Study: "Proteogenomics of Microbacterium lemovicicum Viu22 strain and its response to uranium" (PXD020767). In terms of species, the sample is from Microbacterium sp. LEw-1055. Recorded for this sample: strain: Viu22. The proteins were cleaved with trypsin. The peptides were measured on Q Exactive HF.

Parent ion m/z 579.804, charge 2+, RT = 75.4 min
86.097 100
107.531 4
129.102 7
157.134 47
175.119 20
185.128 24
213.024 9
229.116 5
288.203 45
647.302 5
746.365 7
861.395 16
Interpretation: ALIDVEDDIR
Probability: 0.99
Calculated mass: 1157.5928 Da
Intensity explained: 91%
Backbone bonds with an ion: 6 of 9
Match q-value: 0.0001
Precursor neutral mass: 1157.593 Da
Order not fixed by the main ion series: A1-L2, E6-D8
Peak annotations: imm. L/I 86.097 | a_2 157.134 | y_2 288.203 | b_2 185.128 | y_1 175.119 | y_7 861.395 | y_6 746.365 | y_5 647.302